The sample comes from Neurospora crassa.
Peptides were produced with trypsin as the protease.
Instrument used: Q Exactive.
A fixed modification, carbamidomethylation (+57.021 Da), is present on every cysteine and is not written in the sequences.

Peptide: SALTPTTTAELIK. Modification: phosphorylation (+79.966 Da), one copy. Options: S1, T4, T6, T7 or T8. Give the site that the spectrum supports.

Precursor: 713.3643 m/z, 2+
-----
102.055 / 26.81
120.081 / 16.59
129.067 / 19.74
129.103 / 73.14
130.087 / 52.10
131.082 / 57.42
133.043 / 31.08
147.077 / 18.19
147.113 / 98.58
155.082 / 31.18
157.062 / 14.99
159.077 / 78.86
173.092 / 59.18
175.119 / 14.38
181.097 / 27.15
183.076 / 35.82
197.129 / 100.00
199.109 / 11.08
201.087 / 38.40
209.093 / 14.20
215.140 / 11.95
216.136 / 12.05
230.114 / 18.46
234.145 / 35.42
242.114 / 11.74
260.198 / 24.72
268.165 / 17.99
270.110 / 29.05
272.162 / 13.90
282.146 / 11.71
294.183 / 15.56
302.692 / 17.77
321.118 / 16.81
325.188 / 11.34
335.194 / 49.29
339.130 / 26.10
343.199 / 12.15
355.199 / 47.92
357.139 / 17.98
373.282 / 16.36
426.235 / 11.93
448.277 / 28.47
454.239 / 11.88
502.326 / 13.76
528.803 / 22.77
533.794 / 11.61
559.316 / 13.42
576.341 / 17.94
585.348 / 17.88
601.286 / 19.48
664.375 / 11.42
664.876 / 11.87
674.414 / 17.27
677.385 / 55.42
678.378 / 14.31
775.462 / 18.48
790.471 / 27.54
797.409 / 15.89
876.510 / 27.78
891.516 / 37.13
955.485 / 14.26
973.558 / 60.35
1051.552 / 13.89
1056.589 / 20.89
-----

The site turns out to be T4: SALT(+79.97)PTTTAELIK. The fragment evidence, y8 at 876.510 and y9 at 973.558, agrees with T4 but not with T6. It is T4, and not S1, that fits b2 at 159.077 and b3 at 272.162. Localization to T4 is in line with y7 at 775.462, y8 at 876.510 and y9 at 973.558; localization to T7 is not.

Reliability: almost certain
Ion assignments: imm E 102.055, y1-H2O 129.103, y1-NH3 130.087, a2 131.082, y1 147.113, b2 159.077, y2 260.198, b3 272.162, b4-H3PO4 355.199, y3 373.282, y4 502.326, y10-H3PO4^2 528.803, y11-H3PO4^2 585.348, PTTTAE internal 601.286, precursor-H3PO4^2 664.375, precursor-H3PO4^2+i 664.876, y6 674.414, y7 775.462, y8 876.510, b10-H3PO4 955.485, y9 973.558, y10-H3PO4 1056.589